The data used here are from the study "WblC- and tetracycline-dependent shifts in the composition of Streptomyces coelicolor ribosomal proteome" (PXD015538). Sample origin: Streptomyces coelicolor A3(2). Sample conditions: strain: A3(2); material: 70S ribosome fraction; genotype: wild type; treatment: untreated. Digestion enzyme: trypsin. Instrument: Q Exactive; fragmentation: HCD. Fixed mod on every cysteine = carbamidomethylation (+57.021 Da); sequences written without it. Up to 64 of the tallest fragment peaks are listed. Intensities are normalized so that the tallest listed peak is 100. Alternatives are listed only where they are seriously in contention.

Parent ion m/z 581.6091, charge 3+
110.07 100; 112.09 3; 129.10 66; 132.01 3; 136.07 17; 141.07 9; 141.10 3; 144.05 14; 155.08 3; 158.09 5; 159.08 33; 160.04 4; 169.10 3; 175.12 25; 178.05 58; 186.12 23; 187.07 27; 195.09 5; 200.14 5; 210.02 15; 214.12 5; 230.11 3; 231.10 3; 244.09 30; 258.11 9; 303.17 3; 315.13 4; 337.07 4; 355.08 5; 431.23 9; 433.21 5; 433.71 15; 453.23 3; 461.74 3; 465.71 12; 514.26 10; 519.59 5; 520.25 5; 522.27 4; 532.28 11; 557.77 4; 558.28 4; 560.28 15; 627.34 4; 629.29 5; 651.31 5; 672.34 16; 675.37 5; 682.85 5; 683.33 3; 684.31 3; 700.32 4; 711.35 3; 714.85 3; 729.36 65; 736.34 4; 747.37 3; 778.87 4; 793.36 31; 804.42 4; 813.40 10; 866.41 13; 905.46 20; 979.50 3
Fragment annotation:
mz,ion
110.07,imm. H
112.09,imm. R-NH3
158.09,y1-NH3
159.08,a2
175.12,y1
187.07,b2
195.09,internal HG
200.14,internal AK
230.11,internal TQ
244.09,b3
258.11,internal ADA
303.17,y3
315.13,b4
431.23,y4
433.71,y9-CH4SO^2
465.71,y9^2
514.26,b6
519.59,y16^3
522.27,y10^2
532.28,y5
557.77,y11^2
560.28,prec-CH4SO^3
629.29,b7
672.34,y7-CH4SO
682.85,y14-CH4SO^2
700.32,b8
714.85,y14^2
729.36,y8-CH4SO
736.34,y7
778.87,y16^2
793.36,y8
813.40,b9
866.41,y9-CH4SO
979.50,y10-CH4SO
Hits:
1) DAGAKADALHGGM[Oxidation]TQGAR, confident, 99%
Mods: oxidation on M13
Theoretical neutral mass: 1741.8166 Da
Precursor error: -6.4 ppm
Intensity explained: 62%
Backbone bonds with an ion: 13 of 17
Protein's organism: Streptomyces coelicolor
Measured neutral mass: 1741.805 Da
Order not shown by the fragments: D1-A2, K5-A6, G12-M13, G16-A17